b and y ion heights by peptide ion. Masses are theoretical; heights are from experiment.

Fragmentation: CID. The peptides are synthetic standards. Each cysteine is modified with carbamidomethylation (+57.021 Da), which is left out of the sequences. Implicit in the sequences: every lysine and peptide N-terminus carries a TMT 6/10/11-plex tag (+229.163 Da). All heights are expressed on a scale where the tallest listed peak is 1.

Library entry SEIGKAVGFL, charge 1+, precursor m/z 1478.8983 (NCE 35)
446.245 | 0.03 <b2>
559.329 | 0.04 <b3>
616.350 | 0.03 <b4>
863.555 | 0.05 <y6>
920.577 | 0.18 <y7>
973.608 | 0.73 <b5>
1033.661 | 0.17 <y8>
1044.645 | 0.94 <b6>
1143.714 | 1.00 <b7>
1162.703 | 0.09 <y9>
1200.735 | 0.44 <b8>
1347.804 | 0.71 <b9>

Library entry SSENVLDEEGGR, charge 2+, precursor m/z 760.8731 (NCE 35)
289.162 | 0.17 <y3>
317.202 | 0.02 <b1>
404.234 | 0.03 <b2>
418.204 | 0.17 <y4>
533.277 | 0.13 <b3>
547.247 | 0.73 <y5>
602.776 | 0.01 <y11++>
647.320 | 0.13 <b4>
662.274 | 0.08 <y6>
746.388 | 0.21 <b5>
775.358 | 0.08 <y7>
859.472 | 0.17 <b6>
874.427 | 0.05 <y8>
974.499 | 1.00 <b7>
988.469 | 0.17 <y9>
1103.542 | 0.20 <b8>
1117.512 | 0.03 <y10>
1204.544 | 0.10 <y11>
1232.584 | 0.23 <b9>
1289.606 | 0.03 <b10>
1346.627 | 0.07 <b11>

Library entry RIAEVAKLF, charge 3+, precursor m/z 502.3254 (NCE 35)
166.086 | 0.05 <y1>
193.639 | 0.05 <b1++>
250.181 | 0.05 <b2++>
279.170 | 0.11 <y2>
285.700 | 0.12 <b3++>
350.221 | 1.00 <b4++>
386.271 | 0.20 <b1>
399.755 | 0.21 <b5++>
403.771 | 0.02 <y5++>
435.274 | 0.34 <b6++>
570.393 | 0.04 <b3>
613.903 | 0.80 <b7++>
636.428 | 0.29 <y3>
670.445 | 0.20 <b8++>
699.435 | 0.09 <b4>
707.465 | 0.36 <y4>
798.503 | 0.05 <b5>
806.534 | 0.25 <y5>
869.541 | 0.05 <b6>
935.576 | 0.04 <y6>

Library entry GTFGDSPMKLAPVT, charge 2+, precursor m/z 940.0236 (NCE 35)
535.308 | 0.03 <b3>
690.373 | 0.19 <b9++>
707.356 | 0.34 <b5>
746.915 | 0.25 <b10++>
782.434 | 1.00 <b11++>
794.388 | 0.04 <b6>
830.960 | 0.06 <b12++>
857.566 | 0.10 <y6>
880.495 | 0.36 <b13++>
1022.481 | 0.02 <b8>
1085.659 | 0.03 <y8>
1172.691 | 0.19 <y9>
1344.740 | 0.01 <y11>
1379.739 | 0.01 <b9>
1492.823 | 0.03 <b10>
1563.860 | 0.04 <b11>

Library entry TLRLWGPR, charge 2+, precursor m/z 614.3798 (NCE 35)
175.119 | 0.08 <y1>
272.172 | 0.42 <y2>
329.193 | 0.25 <y3>
331.218 | 0.25 <b1>
444.302 | 0.17 <b2>
449.275 | 0.25 <y7++>
450.287 | 0.08 <b5++>
478.798 | 0.17 <b6++>
515.273 | 0.58 <y4>
527.324 | 1.00 <b7++>
628.357 | 0.50 <y5>
713.487 | 0.17 <b4>
784.458 | 0.08 <y6>
897.542 | 0.17 <y7>
899.566 | 0.17 <b5>
956.588 | 0.33 <b6>
1053.641 | 0.67 <b7>

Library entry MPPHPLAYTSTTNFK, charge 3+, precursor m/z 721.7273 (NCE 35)
346.691 | 0.33 <b4++>
376.276 | 0.50 <y1>
451.760 | 0.67 <b6++>
487.278 | 0.67 <b7++>
523.344 | 0.50 <y2>
555.316 | 0.33 <b3>
568.810 | 0.83 <b8++>
619.334 | 0.33 <b9++>
631.335 | 0.17 <y9++>
637.387 | 0.50 <y3>
662.850 | 0.33 <b10++>
692.375 | 1.00 <b4>
736.403 | 0.33 <y11++>
738.435 | 0.50 <y4>
820.919 | 0.17 <b13++>
839.482 | 0.50 <y5>
894.453 | 0.67 <b14++>
926.514 | 0.67 <y6>
973.549 | 0.33 <b7>
1027.562 | 0.33 <y7>
1190.625 | 0.33 <y8>

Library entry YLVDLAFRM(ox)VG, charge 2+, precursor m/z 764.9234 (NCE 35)
393.234 | 0.11 <b1>
506.318 | 0.11 <b2>
604.355 | 0.22 <b8++>
605.386 | 0.22 <b3>
677.873 | 0.22 <b9++>
696.350 | 0.11 <y6>
720.413 | 1.00 <b4>
727.407 | 0.89 <b10++>
809.434 | 0.44 <y7>
833.497 | 0.11 <b5>
904.534 | 0.11 <b6>
1023.529 | 0.11 <y9>

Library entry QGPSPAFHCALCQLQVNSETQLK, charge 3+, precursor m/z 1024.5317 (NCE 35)
358.229 | 0.06 <b1>
359.737 | 0.03 <y4++>
376.276 | 0.47 <y1>
415.250 | 0.06 <b2>
489.360 | 0.19 <y2>
512.303 | 0.06 <b3>
526.280 | 0.09 <b8++>
574.330 | 0.06 <y8++>
599.335 | 0.09 <b4>
606.295 | 0.25 <b9++>
617.418 | 0.16 <y3>
638.359 | 0.03 <y9++>
641.814 | 0.22 <b10++>
696.388 | 0.03 <b5>
698.356 | 0.41 <b11++>
718.466 | 0.34 <y4>
758.930 | 0.09 <y11++>
767.425 | 0.34 <b6>
778.371 | 0.25 <b12++>
842.400 | 1.00 <b13++>
847.509 | 0.25 <y5>
895.488 | 0.12 <y13++>
898.942 | 0.53 <b14++>
914.493 | 0.44 <b7>
934.541 | 0.44 <y6>
962.972 | 0.97 <b15++>
1011.021 | 0.09 <y15++>
1012.506 | 0.41 <b16++>
1048.584 | 0.91 <y7>
1051.552 | 0.31 <b8>
1069.527 | 0.41 <b17++>
1079.551 | 0.16 <y16++>
1113.043 | 0.09 <b18++>
1147.652 | 0.72 <y8>
1153.085 | 0.09 <y17++>
1177.565 | 0.31 <b19++>
1188.604 | 0.03 <y18++>
1211.583 | 0.09 <b9>
1228.088 | 0.12 <b20++>
1237.130 | 0.09 <y19++>
1275.711 | 0.44 <y9>
1282.620 | 0.12 <b10>
1292.118 | 0.31 <b21++>
1329.172 | 0.06 <y21++>
1348.660 | 0.41 <b22++>
1357.683 | 0.12 <y22++>
1388.795 | 0.22 <y10>
1395.704 | 0.16 <b11>
1516.853 | 0.12 <y11>
1555.735 | 0.03 <b12>
1676.884 | 0.12 <y12>
1789.968 | 0.03 <y13>

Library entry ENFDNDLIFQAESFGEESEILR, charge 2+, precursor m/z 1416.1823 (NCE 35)
473.256 | 0.07 <b2>
530.330 | 0.02 <y4>
617.362 | 0.10 <y5>
620.324 | 0.06 <b3>
648.309 | 0.01 <y11++>
735.351 | 0.64 <b4>
746.404 | 0.11 <y6>
821.391 | 0.02 <y14++>
849.394 | 0.12 <b5>
875.447 | 0.03 <y7>
877.933 | 0.01 <y15++>
932.468 | 0.14 <y8>
934.475 | 0.02 <y16++>
964.421 | 1.00 <b6>
1049.010 | 0.02 <y18++>
1077.505 | 0.50 <b7>
1079.537 | 0.14 <y9>
1106.524 | 0.02 <y19++>
1166.569 | 0.50 <y10>
1180.058 | 0.03 <y20++>
1190.589 | 0.61 <b8>
1237.079 | 0.02 <y21++>
1295.611 | 0.19 <y11>
1337.657 | 0.24 <b9>
1366.649 | 0.40 <y12>
1465.716 | 0.20 <b10>
1494.707 | 0.17 <y13>
1536.753 | 0.12 <b11>
1641.776 | 0.70 <y14>
1665.796 | 0.22 <b12>
1752.828 | 0.04 <b13>
1754.859 | 0.21 <y15>
1867.944 | 0.64 <y16>
1899.896 | 0.05 <b14>
1956.918 | 0.02 <b15>
1982.971 | 0.06 <y17>